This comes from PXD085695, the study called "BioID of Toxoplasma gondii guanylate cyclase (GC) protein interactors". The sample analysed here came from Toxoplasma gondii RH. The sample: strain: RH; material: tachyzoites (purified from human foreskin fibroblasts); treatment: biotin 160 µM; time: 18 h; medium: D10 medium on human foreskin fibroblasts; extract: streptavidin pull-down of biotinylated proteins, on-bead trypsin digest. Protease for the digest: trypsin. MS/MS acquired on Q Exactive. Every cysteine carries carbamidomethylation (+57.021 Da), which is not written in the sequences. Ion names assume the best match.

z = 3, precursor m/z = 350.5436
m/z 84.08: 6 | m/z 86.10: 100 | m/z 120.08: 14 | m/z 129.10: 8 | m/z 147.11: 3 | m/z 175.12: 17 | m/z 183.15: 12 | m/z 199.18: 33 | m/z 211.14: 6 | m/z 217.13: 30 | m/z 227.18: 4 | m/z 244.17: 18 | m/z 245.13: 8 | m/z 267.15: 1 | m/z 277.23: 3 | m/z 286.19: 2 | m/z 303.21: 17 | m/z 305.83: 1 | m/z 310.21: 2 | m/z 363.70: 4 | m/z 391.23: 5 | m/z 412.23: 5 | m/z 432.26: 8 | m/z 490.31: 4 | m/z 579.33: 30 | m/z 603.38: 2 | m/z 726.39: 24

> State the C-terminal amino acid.
It is arginine (R).

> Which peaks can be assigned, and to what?
175.12 = y1 +R; 303.21 = y2 +K; 432.26 = y3 +E; 579.33 = y4 +F; 726.39 = y5 +F; 363.70 = y5 2+; 412.23 = y6 2+ +P; 227.18 = b2 +LL; 286.19 = y2-NH3; 199.18 = a2; 183.15 = internal LP-CO; 211.14 = internal LP; 217.13 = internal PF-CO; 245.13 = internal PF; 84.08 = imm. K-NH3; 86.10 = imm. L/I; 120.08 = imm. F

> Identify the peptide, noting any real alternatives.
- LLPFFEKR, near certain

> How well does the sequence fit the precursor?
The theoretical m/z is 350.5429, which gives an error of +1.9 ppm.

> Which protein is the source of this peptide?
40S ribosomal protein S6 (BN1205_008650, B9PVR5), residues 24 to 31.

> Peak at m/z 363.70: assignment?
You are looking at y5 2+ at m/z 363.70, which corresponds to the last 5 residues (FFEKR), charge 2+.